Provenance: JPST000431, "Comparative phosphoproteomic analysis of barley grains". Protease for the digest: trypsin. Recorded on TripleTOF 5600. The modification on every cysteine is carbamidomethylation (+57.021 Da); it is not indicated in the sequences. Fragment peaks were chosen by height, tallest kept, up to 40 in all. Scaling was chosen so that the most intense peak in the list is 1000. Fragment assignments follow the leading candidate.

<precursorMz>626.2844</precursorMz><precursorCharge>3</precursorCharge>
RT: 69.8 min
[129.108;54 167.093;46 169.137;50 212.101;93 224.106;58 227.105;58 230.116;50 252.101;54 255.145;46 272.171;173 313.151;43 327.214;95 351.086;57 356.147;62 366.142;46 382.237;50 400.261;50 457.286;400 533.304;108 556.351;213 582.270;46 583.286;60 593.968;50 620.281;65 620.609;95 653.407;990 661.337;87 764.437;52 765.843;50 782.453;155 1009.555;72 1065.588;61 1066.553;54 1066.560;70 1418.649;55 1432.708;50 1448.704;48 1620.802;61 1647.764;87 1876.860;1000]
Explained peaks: 272.171 y2 +PR; 400.261 y3 +K; 457.286 y4 +G; 556.351 y5 +V; 653.407 y6 +P; 327.214 y6²⁺; 782.453 y7 +E; 1065.588 y10 +GPE; 1418.649 y13 +S[Phospho]AD; 1647.764 y15 +TQ; 230.116 b3 +ASA; 255.145 y2-NH3; 764.437 y7-H2O; 1448.704 y14-H3PO4; 1620.802 y16-H3PO4; 212.101 b3-H2O; 313.151 b4-H2O; 620.281 parent-H2O³⁺; 620.609 parent-NH3³⁺; 227.105 internal PE; 356.147 internal PEE
Peptide: ASATQS[Phospho]ADGPEEPVGKPR
ID confidence: 0.60
Not ruled out: AS[Phospho]ATQSADGPEEPVGKPR [0.20]; ASAT[Phospho]QSADGPEEPVGKPR [0.15]
Localization is not certain.